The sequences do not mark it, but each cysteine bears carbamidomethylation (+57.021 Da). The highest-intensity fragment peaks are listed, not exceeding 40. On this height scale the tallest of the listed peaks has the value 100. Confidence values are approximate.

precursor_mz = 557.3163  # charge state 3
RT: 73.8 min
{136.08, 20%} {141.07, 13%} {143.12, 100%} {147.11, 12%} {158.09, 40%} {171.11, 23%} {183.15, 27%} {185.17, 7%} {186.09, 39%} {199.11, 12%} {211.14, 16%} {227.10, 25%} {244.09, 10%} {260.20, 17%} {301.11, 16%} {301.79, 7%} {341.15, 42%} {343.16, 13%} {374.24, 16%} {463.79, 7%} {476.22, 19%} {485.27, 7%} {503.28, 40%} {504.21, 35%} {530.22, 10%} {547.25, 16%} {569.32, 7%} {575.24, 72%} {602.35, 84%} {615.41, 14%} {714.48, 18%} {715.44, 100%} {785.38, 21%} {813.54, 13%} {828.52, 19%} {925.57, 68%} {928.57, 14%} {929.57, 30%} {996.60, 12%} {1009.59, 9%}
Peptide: GLPENYAPLLVENIK
How sure: probable, 90%
Modifications: none
Monoisotopic mass: 1668.9087 Da
Mass error: +11.0 ppm
Matched intensity: 72%
Source protein: Probable electron transfer flavoprotein subunit alpha (SMACR_01843, A0A8S9A3W1)
Location: 102-116
Order not fixed by the main ion series: G1-L2, P3-Y6
Fragment matches:
m/z 136.08: imm(Y)
m/z 143.12: a2
m/z 147.11: y1
m/z 171.11: b2
m/z 183.15: LP-CO internal
m/z 199.11: PE-CO internal
m/z 211.14: LP internal
m/z 227.10: PE internal
m/z 244.09: EN internal
m/z 260.20: y2
m/z 341.15: PEN internal
m/z 343.16: VEN internal
m/z 374.24: y3
m/z 485.27: y4-H2O
m/z 503.28: y4
m/z 504.21: PENY internal
m/z 575.24: PENYA internal
m/z 602.35: y5
m/z 715.44: y6
m/z 828.52: y7
m/z 925.57: y8
m/z 996.60: y9

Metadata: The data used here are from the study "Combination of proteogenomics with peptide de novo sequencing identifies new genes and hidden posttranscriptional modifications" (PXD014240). The sample under study is from Sordaria macrospora. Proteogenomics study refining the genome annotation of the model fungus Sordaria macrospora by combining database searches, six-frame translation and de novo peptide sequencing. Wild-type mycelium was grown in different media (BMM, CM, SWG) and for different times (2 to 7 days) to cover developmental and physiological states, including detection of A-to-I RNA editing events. Recorded for this sample: strain: R19027 (wild type); genotype: wild type; genome: PRJNA391581; material: mycelium; time: 7 days; medium: BMM liquid medium; method: trypsin digestion, pH 8. Protein digestion was performed with trypsin.